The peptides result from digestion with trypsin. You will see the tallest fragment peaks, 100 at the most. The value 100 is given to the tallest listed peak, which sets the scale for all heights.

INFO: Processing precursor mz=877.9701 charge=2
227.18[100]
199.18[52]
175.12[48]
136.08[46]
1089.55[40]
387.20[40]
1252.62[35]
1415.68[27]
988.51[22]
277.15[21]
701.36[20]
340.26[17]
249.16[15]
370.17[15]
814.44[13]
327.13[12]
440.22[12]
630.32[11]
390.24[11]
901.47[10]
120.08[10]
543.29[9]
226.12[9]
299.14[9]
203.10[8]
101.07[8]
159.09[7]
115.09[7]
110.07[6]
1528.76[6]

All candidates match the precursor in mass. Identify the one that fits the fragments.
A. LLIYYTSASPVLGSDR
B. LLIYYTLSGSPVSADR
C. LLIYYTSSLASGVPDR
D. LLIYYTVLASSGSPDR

It's C: LLIYYTSSLASGVPDR. Matched fragment ions of the b and y series: 9 for A, 8 for B, 14 for C and 9 for D.

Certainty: confident
Assignments:
136.08 → imm. Y
175.12 → y1
199.18 → a2
227.18 → b2
249.16 → int(IY-CO)
277.15 → int(IY)
299.14 → int(YY-CO)
327.13 → int(YY)
340.26 → b3
370.17 → y3-NH3
387.20 → y3
390.24 → int(LIY)
440.22 → int(IYY)
543.29 → y5
630.32 → y6
701.36 → y7
814.44 → y8
901.47 → y9
988.51 → y10
1089.55 → y11
1252.62 → y12
1415.68 → y13
1528.76 → y14